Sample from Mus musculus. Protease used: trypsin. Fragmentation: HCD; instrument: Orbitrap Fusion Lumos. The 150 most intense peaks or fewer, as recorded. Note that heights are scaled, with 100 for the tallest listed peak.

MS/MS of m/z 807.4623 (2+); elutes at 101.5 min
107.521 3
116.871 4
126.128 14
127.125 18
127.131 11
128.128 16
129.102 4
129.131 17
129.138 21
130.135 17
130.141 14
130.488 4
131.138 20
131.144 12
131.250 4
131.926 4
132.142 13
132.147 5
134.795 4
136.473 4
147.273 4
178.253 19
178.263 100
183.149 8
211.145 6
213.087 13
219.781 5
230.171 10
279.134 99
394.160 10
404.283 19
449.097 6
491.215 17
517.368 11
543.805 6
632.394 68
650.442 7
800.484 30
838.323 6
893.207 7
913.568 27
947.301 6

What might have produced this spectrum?
(+304.21)-VLDPAIPIPDPY (very strong)

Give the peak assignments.
279.13: y2+, 632.39: b3+, 800.48: b5+, 913.57: b6+, 129.14: reporter, 131.14: reporter, 404.28: b1+, 127.13: reporter, 129.13: reporter, 130.14: reporter, 491.22: y4+, 128.13: reporter, 130.14: reporter, 126.13: reporter, 213.09: internal DP, 132.14: reporter, 131.14: reporter, 517.37: b2+, 127.13: reporter, 394.16: y3+, 183.15: internal IP-CO, 211.15: internal IP, 132.15: reporter

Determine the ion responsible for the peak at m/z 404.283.
At m/z 404.283: b1+, corresponding to the first residue (V), charge 1+.

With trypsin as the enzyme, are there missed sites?
None.

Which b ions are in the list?
b1, b2, b3, b5 and b6.

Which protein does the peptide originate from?
Laminin subunit beta-2 (Lamb2, Q61292), residues 224 to 235.